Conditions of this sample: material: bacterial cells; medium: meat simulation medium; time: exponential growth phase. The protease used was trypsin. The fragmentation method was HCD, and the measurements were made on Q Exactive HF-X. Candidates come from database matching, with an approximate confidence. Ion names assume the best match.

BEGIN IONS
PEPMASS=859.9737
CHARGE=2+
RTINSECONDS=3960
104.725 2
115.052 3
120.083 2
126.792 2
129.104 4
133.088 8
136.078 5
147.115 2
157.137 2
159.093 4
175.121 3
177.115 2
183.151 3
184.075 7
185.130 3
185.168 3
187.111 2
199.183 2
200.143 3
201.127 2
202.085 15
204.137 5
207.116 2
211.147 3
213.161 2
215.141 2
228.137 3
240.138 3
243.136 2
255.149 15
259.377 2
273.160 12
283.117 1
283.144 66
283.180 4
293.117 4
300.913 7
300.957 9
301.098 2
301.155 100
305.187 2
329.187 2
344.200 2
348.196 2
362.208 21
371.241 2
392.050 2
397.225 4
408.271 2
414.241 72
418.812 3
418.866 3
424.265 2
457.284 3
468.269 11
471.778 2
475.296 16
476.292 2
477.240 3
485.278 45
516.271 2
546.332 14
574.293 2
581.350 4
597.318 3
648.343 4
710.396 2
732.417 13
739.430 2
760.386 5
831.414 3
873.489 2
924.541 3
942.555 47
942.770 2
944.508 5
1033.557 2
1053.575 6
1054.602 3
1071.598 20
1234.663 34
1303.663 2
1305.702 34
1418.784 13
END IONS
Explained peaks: 147.115 -> y(1) +K | 204.137 -> y(2) +G | 305.187 -> y(3) +T | 362.208 -> y(4) +G | 475.296 -> y(5) +I | 546.332 -> y(6) +A | 732.417 -> y(7) +W | 942.555 -> y(9) +PI | 471.778 -> y(9)^2 | 1071.598 -> y(10) +E | 1234.663 -> y(11) +Y | 1305.702 -> y(12) +A | 1418.784 -> y(13) +I | 115.052 -> b(1) +[Carbamyl]-A | 202.085 -> b(2) +S | 301.155 -> b(3) +V | 414.241 -> b(4) +I | 485.278 -> b(5) +A | 648.343 -> b(6) +Y | 129.104 -> y(1)-H2O | 187.111 -> y(2)-NH3 | 344.200 -> y(4)-H2O | 457.284 -> y(5)-H2O | 924.541 -> y(9)-H2O | 184.075 -> b(2)-H2O | 283.144 -> b(3)-H2O | 273.160 -> a(3) | 157.137 -> int. IA-CO | 183.151 -> int. PI-CO | 185.130 -> int. IA | 185.168 -> int. VI-CO | 211.147 -> int. PI | 213.161 -> int. VI | 293.117 -> int. YE | 329.187 -> int. IGTG | 348.196 -> int. IAY | 468.269 -> int. PIWA | 477.240 -> int. IAYE | 581.350 -> int. PIWAI | 136.078 -> Imm-Y | 159.093 -> Imm-W
Putative IDs: {"[Carbamyl]-ASVIAYEPIWAIGTGK": "90%"}
PTMs: carbamylation on the N-terminus
Molecular formula: C80H123N19O23
Matched intensity: 82%
Protein: Triosephosphate isomerase (tpiA, A0A1D2K0X9)
Protein positions: 161-176
Residues the ladder does not order: P8-I9